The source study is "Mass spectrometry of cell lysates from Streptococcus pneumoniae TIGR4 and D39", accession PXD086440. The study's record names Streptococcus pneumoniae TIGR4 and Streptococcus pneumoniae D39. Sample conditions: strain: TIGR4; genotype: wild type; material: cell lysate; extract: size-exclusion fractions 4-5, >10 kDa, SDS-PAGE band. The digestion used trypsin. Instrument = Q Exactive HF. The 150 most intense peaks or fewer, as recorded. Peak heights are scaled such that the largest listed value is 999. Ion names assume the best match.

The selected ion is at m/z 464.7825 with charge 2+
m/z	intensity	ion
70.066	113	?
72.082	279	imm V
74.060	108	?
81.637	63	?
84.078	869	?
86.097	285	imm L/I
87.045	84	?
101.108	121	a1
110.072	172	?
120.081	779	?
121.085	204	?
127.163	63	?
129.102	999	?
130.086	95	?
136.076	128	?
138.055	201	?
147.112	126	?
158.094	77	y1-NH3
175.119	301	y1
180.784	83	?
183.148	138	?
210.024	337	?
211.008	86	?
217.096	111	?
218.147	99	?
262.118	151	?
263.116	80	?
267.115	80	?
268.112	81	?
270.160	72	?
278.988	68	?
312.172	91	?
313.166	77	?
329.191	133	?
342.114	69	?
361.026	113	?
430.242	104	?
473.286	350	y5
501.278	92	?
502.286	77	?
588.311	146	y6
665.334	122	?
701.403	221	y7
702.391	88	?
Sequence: KVIDALGGR (prob. 0.99)
Chemical formula: C40H73N13O12
Precursor mass error: +0.3 ppm
Bond coverage: 4 of 8
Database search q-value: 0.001
Source protein: PTS system sucrose-specific EIIBCA component (SPD_1532, A0A0H2ZRJ4)
Location: 9-17
Organism: Streptococcus pneumoniae